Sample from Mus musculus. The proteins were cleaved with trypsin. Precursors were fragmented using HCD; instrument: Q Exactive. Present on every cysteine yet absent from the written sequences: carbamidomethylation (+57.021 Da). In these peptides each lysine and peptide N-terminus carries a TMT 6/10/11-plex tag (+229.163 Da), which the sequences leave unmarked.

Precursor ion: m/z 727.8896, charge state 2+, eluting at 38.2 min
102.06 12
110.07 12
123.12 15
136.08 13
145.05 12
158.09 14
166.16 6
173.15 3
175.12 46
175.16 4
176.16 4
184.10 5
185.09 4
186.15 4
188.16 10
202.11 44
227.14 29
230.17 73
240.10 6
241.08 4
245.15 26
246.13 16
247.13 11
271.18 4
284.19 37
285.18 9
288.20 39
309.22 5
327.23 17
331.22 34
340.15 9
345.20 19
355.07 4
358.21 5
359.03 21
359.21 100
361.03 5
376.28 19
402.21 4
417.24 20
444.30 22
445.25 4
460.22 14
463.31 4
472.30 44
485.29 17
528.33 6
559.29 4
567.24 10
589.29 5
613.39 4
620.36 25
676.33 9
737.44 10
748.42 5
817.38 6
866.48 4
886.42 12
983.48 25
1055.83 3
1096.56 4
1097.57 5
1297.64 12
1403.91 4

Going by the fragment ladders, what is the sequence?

The precursor is at m/z 727.8896, its charge is 2+, and its neutral mass is 1453.765 Da.

y ions: C-terminus first, starting mass water plus a proton (19.018):
y1 175.12: +156.10 = R
y2 288.20: +113.08 = L/I
y3 417.24: +129.04 = E
y5 589.29: +172.05 = a mass that would fit D + G
y? 886.42: +297.13 = an unresolved gap
y? 983.48: +97.06 = P
y? 1096.56: +113.08 = L/I
End of the y ladder to MH+: 358.21 = E with the terminal +229.16

The b series goes from the N-terminus, and its starting value is a proton (1.007):
b1 359.21: +358.20 = E with the terminal +229.16
b2 472.30: +113.09 = L/I
b? 737.44: +265.14 = an unresolved gap
b? 866.48: +129.04 = E

The complement of y 886.42 lies 168.08 from b 737.44: a mass that would fit A + P

Sequence with mass gaps: ELP[168.08]E[172.05]ELR. L stands for leucine or isoleucine, which have the same mass.

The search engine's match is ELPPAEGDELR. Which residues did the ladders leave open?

168.08 Da is PA, whose residues add up to 168.090.
172.05 Da is GD, whose residues add up to 172.048.
Peptide mass: 1453.762 Da (calculated).

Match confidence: very strong, 99%
Marked peaks: y1 +R at 175.12, y2 +L at 288.20, y3 +E at 417.24, y5 +GD at 589.29, y8 +PAE at 886.42, y9 +P at 983.48, y10 +L at 1096.56, b1 +E at 359.21, b2 +L at 472.30, b5 +PPA at 737.44, b6 +E at 866.48, y1-NH3 at 158.09, y2-NH3 at 271.18, a1 at 331.22, a2 at 444.30, internal-PPAEGD at 567.24, immonium E at 102.06, intact tag at 230.17